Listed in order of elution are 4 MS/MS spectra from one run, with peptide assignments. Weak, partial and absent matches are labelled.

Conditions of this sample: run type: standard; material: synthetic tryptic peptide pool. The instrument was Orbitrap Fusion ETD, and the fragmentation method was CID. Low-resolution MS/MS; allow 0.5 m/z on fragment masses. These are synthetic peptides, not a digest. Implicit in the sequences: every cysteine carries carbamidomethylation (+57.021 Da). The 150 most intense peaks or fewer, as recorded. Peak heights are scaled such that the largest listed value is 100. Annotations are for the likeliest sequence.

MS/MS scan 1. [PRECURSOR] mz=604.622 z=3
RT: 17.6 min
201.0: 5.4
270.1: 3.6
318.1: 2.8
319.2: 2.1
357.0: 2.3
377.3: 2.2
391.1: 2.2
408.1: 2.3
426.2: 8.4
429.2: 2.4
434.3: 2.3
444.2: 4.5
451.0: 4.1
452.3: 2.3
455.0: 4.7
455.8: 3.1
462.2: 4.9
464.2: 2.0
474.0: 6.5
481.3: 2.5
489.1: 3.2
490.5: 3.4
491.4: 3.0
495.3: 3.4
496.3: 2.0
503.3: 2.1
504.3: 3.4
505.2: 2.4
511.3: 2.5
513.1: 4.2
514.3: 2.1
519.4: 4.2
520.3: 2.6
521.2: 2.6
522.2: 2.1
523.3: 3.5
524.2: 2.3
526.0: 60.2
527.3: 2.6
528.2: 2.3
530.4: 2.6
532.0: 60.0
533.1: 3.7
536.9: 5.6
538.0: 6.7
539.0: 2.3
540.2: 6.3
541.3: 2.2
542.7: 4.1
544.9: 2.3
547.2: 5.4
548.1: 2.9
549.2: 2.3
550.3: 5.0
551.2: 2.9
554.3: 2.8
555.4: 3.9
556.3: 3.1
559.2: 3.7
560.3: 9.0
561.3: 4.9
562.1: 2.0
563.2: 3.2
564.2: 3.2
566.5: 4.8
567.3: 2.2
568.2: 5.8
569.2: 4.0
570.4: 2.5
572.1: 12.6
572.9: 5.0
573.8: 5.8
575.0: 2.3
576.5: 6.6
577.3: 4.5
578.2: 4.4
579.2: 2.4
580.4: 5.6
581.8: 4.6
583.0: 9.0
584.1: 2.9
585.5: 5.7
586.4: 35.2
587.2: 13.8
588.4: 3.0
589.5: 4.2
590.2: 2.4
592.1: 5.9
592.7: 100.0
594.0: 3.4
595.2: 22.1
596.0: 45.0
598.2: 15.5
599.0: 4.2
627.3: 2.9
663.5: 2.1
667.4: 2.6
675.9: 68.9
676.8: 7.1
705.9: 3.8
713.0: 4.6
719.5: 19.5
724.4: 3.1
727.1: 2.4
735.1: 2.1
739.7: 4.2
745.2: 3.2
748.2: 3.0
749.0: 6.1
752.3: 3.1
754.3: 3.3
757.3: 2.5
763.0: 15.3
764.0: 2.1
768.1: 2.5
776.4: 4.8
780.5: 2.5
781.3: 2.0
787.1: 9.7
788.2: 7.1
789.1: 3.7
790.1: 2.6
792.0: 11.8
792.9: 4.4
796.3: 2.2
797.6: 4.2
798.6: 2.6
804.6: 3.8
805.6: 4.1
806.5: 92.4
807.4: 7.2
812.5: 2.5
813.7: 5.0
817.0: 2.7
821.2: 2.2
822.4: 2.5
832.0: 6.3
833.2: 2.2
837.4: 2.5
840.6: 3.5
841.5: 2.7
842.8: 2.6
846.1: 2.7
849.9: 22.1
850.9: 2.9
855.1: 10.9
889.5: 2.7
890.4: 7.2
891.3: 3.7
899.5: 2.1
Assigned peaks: nothing assigned
Shortlist: no peptide assigned
Neutral mass: 1810.844 Da

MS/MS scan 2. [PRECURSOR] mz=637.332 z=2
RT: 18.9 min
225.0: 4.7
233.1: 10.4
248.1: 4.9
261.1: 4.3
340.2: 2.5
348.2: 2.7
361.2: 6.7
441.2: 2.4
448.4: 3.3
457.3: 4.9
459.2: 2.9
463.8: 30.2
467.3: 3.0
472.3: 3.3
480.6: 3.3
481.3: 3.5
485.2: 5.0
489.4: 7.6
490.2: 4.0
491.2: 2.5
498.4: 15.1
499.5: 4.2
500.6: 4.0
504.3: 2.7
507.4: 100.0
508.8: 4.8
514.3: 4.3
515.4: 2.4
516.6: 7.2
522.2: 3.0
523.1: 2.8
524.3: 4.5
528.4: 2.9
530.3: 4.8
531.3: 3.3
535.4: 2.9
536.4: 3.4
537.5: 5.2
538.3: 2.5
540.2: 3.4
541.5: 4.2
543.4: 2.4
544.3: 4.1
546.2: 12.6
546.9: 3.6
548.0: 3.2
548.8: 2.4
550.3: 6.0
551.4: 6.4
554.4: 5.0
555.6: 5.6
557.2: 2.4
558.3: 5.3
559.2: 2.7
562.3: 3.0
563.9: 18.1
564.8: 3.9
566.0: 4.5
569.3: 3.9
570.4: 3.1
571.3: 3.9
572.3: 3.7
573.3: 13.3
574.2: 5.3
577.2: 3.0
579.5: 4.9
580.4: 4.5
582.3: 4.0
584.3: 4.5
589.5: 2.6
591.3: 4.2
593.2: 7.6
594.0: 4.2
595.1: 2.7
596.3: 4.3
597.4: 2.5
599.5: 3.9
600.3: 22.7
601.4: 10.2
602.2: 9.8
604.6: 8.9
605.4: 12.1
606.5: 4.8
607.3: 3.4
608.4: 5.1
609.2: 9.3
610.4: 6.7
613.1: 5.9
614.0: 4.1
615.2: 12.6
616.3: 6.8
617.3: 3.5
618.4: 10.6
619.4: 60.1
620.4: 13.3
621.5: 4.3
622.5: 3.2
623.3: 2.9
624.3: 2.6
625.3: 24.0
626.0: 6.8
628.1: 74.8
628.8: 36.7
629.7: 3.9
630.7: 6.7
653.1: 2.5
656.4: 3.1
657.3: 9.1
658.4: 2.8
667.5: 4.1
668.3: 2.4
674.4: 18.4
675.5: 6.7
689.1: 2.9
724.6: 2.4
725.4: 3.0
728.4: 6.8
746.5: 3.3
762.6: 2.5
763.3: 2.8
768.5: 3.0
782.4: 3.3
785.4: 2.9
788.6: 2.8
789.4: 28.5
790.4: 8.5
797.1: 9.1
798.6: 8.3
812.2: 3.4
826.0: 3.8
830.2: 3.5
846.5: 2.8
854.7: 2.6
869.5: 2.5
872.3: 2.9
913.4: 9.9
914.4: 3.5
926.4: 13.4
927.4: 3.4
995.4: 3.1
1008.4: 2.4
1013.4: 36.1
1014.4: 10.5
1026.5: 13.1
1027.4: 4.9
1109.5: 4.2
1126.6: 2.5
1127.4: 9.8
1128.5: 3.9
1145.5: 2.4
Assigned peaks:
ion	m/z
a2	233.1
y2	248.1
b2	261.1
b3	348.2
y3	361.2
y8(2+)	463.8
b4-H2O	467.3
b4	485.2
y4	489.4
y9-H2O(2+)	498.4
y9(2+)	507.4
y5	546.2
y10(2+)	563.9
b5	600.3
b5 iso1	601.4
p-H2O(2+)	628.1
y6-H2O	656.4
y6-NH3	657.3
y6-NH3 iso1	658.4
y6	674.4
y6 iso1	675.5
b6	728.4
b7	785.4
y7	789.4
y7 iso1	790.4
b8	913.4
b8 iso1	914.4
y8	926.4
y8 iso1	927.4
b9-H2O	1008.4
y9	1013.4
y9 iso1	1014.4
b9	1026.5
b9 iso1	1027.4
y10	1126.6
b10	1127.4
b10 iso1	1128.5
Shortlist:
- FLSHDQGQLTK [99%]
Chemical formula: C56H88N16O18
Bonds covered: 10 of 10
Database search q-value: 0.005
Neutral mass: 1272.649 Da
Residues whose order the peaks leave open: none

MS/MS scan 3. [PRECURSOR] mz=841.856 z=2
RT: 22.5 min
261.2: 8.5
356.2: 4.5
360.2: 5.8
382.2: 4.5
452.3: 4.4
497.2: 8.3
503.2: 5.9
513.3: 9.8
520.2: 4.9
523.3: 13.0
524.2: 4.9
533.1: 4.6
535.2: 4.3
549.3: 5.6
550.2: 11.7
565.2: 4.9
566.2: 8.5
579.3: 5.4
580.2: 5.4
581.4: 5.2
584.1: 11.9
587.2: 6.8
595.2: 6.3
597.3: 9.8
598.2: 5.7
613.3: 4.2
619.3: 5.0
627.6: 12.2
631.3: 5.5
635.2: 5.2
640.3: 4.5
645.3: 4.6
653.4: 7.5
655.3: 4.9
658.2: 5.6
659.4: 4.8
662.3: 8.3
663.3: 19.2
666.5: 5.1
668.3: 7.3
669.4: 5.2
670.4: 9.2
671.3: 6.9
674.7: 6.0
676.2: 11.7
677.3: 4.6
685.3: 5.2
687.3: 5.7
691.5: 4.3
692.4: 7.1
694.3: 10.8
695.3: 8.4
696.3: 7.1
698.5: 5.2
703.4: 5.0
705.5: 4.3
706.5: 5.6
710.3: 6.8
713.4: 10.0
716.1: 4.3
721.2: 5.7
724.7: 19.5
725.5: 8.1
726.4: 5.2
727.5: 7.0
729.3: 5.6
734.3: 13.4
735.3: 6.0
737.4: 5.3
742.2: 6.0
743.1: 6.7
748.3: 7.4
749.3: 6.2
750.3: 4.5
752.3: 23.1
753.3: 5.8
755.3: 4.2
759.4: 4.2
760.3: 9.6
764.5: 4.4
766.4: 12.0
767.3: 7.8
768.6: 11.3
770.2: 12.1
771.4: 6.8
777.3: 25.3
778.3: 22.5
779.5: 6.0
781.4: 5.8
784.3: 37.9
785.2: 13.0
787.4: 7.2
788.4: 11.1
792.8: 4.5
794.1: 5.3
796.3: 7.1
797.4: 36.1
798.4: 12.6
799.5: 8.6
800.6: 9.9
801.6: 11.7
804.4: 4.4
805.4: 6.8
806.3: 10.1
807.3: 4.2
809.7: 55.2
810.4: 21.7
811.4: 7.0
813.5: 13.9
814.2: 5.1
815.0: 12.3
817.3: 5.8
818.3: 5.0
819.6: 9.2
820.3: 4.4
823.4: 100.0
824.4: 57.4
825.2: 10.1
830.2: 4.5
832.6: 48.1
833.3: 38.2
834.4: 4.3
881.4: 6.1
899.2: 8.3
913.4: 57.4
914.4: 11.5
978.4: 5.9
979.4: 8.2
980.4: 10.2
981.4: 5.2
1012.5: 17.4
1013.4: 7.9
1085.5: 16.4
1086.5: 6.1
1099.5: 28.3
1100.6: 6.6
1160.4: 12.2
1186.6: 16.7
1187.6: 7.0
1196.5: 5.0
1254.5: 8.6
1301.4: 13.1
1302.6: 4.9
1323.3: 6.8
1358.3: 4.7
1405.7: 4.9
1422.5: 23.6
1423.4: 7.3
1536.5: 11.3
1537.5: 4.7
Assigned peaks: nothing assigned
Shortlist: unknown
Neutral mass: 1681.697 Da

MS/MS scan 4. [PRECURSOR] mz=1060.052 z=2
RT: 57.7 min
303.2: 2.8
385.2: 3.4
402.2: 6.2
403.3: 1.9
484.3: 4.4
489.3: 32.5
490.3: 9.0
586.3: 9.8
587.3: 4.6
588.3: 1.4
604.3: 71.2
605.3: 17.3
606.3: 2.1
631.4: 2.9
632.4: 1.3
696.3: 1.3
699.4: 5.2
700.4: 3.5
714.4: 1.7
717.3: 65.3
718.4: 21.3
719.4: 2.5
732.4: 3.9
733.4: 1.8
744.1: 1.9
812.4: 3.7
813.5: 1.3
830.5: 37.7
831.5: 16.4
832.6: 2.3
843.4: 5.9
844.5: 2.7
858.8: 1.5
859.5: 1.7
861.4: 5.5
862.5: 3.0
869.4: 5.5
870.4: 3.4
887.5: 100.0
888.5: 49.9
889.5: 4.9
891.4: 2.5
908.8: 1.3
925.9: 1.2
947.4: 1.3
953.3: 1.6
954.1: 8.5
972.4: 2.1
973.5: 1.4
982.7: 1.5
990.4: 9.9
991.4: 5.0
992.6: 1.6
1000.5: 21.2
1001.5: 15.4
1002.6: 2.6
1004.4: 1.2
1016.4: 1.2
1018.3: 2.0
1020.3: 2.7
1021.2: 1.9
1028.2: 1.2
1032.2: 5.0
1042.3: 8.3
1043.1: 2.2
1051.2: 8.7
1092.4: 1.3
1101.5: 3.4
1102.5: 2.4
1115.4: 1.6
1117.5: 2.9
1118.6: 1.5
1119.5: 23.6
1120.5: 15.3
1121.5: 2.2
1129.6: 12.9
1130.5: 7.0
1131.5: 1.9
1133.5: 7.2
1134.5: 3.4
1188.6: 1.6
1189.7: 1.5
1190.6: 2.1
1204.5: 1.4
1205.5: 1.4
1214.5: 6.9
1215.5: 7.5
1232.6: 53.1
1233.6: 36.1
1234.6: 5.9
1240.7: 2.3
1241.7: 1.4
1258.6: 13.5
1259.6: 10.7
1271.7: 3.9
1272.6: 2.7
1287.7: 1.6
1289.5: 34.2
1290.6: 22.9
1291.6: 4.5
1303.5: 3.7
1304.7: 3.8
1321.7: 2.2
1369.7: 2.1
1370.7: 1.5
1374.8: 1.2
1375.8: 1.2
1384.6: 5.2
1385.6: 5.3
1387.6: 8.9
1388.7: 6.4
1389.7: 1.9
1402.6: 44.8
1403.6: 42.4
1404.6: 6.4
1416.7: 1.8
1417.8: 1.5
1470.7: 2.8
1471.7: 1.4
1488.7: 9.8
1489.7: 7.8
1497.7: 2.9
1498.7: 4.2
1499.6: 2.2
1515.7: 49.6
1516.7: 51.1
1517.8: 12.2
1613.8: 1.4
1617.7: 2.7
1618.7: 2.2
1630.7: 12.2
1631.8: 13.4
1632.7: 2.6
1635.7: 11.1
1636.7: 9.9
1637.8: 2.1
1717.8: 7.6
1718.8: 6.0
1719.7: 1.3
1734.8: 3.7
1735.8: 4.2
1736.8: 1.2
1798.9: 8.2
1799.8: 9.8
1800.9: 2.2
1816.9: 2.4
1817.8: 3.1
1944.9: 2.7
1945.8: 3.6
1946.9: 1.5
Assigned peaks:
ion	m/z
y2	303.2
y3	402.2
y3 iso1	403.3
b5	484.3
y4	489.3
y4 iso1	490.3
y5-H2O	586.3
y5	604.3
y5 iso1	605.3
b6	631.4
b6 iso1	632.4
y6-H2O	699.4
y6	717.3
y6 iso1	718.4
b7	732.4
b7 iso1	733.4
y7-H2O	812.4
y7-H2O iso1	813.5
y7	830.5
y7 iso1	831.5
b8-H2O	843.4
b8-H2O iso1	844.5
b8	861.4
b8 iso1	862.5
y8-H2O	869.4
y8	887.5
y8 iso1	888.5
b9-H2O	972.4
b9-H2O iso1	973.5
b9	990.4
b9 iso1	991.4
y9	1000.5
y9 iso1	1001.5
p-H2O(2+)	1051.2
b10-H2O	1101.5
b10-H2O iso1	1102.5
b10	1119.5
b10 iso1	1120.5
y10	1129.6
y10 iso1	1130.5
b11-H2O	1214.5
b11	1232.6
b11 iso1	1233.6
y11-H2O	1240.7
y11	1258.6
y11 iso1	1259.6
b12-H2O	1271.7
b12-H2O iso1	1272.6
b12	1289.5
b12 iso1	1290.6
y12-H2O	1369.7
b13-H2O	1384.6
y12	1387.6
y12 iso1	1388.7
b13	1402.6
b13 iso1	1403.6
y13-H2O	1470.7
y13	1488.7
y13 iso1	1489.7
b14-H2O	1497.7
b14	1515.7
b14 iso1	1516.7
y14-H2O	1617.7
b15	1630.7
b15 iso1	1631.8
y14	1635.7
y14 iso1	1636.7
y15	1734.8
y15 iso1	1735.8
b17-H2O	1798.9
b17-H2O iso1	1799.8
b18	1944.9
b18 iso1	1945.8
Shortlist:
- DVAVVFTEEELGLLDSVQR [99%]
Chemical formula: C93H151N23O33
Bonds covered: 15 of 18
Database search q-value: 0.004
Neutral mass: 2118.089 Da
Residues whose order the peaks leave open: D1-V4